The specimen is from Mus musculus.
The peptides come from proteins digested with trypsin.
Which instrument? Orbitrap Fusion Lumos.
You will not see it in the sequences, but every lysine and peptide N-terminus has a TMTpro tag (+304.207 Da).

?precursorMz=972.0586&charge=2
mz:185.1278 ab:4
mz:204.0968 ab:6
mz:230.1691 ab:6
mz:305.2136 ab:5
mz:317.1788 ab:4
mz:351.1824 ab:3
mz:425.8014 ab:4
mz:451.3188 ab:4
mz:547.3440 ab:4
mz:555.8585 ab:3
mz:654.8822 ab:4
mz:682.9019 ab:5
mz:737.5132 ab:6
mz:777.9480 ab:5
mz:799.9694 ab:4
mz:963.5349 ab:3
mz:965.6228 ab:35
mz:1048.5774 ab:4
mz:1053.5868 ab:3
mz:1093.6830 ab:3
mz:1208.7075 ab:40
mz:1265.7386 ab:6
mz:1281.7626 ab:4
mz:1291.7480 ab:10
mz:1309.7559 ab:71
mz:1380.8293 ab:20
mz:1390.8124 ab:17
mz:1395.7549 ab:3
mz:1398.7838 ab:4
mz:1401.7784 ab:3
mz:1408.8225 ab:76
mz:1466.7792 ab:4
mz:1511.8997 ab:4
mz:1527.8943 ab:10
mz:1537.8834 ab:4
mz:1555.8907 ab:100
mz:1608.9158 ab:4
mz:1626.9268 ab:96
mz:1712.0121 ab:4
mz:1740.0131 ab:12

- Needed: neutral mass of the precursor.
  The expression (m/z − 1.00728) × 2 evaluates to 1942.103 Da.

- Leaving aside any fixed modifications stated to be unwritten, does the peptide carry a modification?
  No.

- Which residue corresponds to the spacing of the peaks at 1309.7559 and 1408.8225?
  The step is 99.0666; valine (V) has residue mass 99.0684 and matches it.

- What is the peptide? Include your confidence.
  KLDQDTVFALAN (confidence 99%)

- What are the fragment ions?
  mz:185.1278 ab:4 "int AL"
mz:204.0968 ab:6 "y2"
mz:230.1691 ab:6 "?"
mz:305.2136 ab:5 "cleaved tag"
mz:317.1788 ab:4 "y3"
mz:351.1824 ab:3 "?"
mz:425.8014 ab:4 "?"
mz:451.3188 ab:4 "?"
mz:547.3440 ab:4 "?"
mz:555.8585 ab:3 "?"
mz:654.8822 ab:4 "?"
mz:682.9019 ab:5 "?"
mz:737.5132 ab:6 "b1"
mz:777.9480 ab:5 "?"
mz:799.9694 ab:4 "?"
mz:963.5349 ab:3 "precursor-NH3++"
mz:965.6228 ab:35 "b3"
mz:1048.5774 ab:4 "?"
mz:1053.5868 ab:3 "?"
mz:1093.6830 ab:3 "b4"
mz:1208.7075 ab:40 "b5"
mz:1265.7386 ab:6 "?"
mz:1281.7626 ab:4 "a6"
mz:1291.7480 ab:10 "b6-H2O"
mz:1309.7559 ab:71 "b6"
mz:1380.8293 ab:20 "a7"
mz:1390.8124 ab:17 "b7-H2O"
mz:1395.7549 ab:3 "?"
mz:1398.7838 ab:4 "?"
mz:1401.7784 ab:3 "?"
mz:1408.8225 ab:76 "b7"
mz:1466.7792 ab:4 "?"
mz:1511.8997 ab:4 "?"
mz:1527.8943 ab:10 "a8"
mz:1537.8834 ab:4 "b8-H2O"
mz:1555.8907 ab:100 "b8"
mz:1608.9158 ab:4 "b9-H2O"
mz:1626.9268 ab:96 "b9"
mz:1712.0121 ab:4 "a10"
mz:1740.0131 ab:12 "b10"

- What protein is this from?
  Alpha-1-antitrypsin 1-1 (Serpina1a, P07758), residues 193 to 204; number of other genes with the same peptide: 2.

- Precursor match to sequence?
  The computed m/z is 972.0583; the error is therefore +0.3 ppm.

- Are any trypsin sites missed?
  missed=1; after K1.